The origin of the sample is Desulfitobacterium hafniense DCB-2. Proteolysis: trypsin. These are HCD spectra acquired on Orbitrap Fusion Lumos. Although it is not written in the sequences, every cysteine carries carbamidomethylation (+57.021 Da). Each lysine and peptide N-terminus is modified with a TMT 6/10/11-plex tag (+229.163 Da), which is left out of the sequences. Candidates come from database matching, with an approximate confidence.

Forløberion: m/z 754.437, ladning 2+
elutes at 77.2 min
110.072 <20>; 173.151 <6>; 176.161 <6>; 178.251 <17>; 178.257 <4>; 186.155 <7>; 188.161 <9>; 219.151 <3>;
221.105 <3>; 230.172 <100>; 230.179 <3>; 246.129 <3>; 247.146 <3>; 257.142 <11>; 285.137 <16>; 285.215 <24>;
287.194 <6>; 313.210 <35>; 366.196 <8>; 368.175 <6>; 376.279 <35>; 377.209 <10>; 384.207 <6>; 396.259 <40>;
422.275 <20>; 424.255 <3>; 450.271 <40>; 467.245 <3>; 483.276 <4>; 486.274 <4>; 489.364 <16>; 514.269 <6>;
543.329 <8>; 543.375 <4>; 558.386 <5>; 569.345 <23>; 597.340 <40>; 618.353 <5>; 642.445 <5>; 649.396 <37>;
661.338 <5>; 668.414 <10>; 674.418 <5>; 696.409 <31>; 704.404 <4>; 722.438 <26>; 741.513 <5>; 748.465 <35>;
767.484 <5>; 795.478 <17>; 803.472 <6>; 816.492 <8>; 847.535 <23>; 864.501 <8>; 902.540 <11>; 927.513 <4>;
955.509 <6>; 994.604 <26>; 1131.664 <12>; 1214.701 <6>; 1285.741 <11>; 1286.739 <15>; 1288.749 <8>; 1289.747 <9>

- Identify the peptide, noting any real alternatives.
  M[Oxidation]HFVVCLK
Conf.: 99%

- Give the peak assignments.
  376.279: y1, 489.364: y2, 649.396: y3, 748.465: y4, 847.535: y5, 994.604: y6, 1131.664: y7, 377.209: b1, 514.269: b2, 661.338: b3, 450.271: b2-CH4SO, 597.340: b3-CH4SO, 696.409: b4-CH4SO, 795.478: b5-CH4SO, 955.509: b6-CH4SO, 486.274: a2, 722.438: precursor-CH4SO^2, 384.207: int(HFV), 483.276: int(HFVV), 110.072: imm H, 230.172: tag ion

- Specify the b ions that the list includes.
  b1, b2 and b3.